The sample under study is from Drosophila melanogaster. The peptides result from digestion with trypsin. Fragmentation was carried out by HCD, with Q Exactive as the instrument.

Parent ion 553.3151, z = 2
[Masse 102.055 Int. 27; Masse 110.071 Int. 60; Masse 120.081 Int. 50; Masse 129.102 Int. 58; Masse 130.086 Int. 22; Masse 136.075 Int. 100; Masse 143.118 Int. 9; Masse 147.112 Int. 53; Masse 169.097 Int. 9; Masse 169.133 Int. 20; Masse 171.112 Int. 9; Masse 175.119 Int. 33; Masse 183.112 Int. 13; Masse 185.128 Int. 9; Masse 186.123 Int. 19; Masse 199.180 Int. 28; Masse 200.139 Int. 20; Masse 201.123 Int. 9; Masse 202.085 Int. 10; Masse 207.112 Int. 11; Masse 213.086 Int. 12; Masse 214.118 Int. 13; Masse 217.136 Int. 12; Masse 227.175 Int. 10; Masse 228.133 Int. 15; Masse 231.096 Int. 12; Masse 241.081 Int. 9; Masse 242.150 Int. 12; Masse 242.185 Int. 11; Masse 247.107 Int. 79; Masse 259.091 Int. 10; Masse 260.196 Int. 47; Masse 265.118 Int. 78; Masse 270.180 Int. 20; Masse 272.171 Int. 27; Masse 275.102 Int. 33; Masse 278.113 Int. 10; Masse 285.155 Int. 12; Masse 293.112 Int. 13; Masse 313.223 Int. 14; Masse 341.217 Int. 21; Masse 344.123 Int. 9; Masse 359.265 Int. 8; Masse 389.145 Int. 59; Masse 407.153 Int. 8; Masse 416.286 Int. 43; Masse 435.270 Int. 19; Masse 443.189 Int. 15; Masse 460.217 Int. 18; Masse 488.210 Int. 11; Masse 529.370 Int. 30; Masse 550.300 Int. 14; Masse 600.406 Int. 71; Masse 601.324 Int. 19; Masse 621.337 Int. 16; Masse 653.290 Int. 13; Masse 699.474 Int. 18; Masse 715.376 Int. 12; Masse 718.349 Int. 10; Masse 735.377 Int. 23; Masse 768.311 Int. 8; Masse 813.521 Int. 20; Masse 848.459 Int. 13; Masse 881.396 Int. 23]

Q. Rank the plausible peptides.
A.
  EYNVAIGVLK (confidence 99%)

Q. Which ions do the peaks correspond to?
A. 102.06 = a1, 129.10 = y1-H2O, 130.09 = y1-NH3, 136.08 = imm. Y, 143.12 = int(VA-CO), 147.11 = y1, 171.11 = int(VA), 185.13 = int(AI), 186.12 = int(NV-CO), 214.12 = int(NV), 242.15 = int(AIG), 242.19 = y2-H2O, 260.20 = y2, 265.12 = a2, 270.18 = int(IGV), 275.10 = b2-H2O, 278.11 = int(YN), 285.16 = int(NVA), 293.11 = b2, 341.22 = int(VAIG), 359.27 = y3, 389.15 = b3-H2O, 407.15 = b3, 416.29 = y4, 488.21 = b4-H2O, 529.37 = y5, 600.41 = y6, 699.47 = y7, 813.52 = y8